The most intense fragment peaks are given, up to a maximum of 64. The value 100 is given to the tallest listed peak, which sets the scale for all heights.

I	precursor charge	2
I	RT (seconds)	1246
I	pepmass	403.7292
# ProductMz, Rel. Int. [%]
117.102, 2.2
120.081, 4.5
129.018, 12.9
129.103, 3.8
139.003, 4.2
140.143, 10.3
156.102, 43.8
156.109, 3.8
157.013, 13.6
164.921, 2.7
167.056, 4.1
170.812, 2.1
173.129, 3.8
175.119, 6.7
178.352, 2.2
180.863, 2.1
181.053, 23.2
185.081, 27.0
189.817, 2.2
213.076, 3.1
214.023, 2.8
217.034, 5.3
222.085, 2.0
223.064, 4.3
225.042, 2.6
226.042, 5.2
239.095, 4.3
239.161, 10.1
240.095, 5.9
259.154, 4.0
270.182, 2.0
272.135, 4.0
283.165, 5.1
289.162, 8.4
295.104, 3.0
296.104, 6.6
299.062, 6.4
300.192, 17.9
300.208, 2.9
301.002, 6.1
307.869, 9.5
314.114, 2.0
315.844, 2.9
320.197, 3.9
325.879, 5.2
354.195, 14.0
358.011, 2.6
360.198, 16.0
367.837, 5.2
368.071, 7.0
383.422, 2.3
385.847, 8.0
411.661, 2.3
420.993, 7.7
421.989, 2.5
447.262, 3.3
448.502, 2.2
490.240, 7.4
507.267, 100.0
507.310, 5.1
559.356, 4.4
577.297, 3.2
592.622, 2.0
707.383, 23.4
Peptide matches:
1. VK(+72.02)FAGGR	probable, 90%
Elemental formula: C36H59N11O10
Calculated mass: 805.4446 Da
Backbone bonds with an ion: 5 of 6
Measured neutral mass: 805.444 Da
Residues the ladder does not order: none
Ion assignments: 507.267: y5, 707.383: y6, 300.192: b2, 360.198: y4, 354.195: y6 2+, 289.162: y3, 490.240: y5-NH3, 175.119: y1, 283.165: b2-NH3, 120.081: imm F, 272.135: y3-NH3, 447.262: b3

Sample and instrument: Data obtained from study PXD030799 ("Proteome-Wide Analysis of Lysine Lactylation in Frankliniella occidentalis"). Source species: Frankliniella sp. BIOUG14947-G11. Recorded for this sample: material: whole insect; extract: anti-lactyllysine immunoaffinity enrichment. Enzyme: trypsin. Fragmentation by HCD; spectra measured on Q Exactive HF.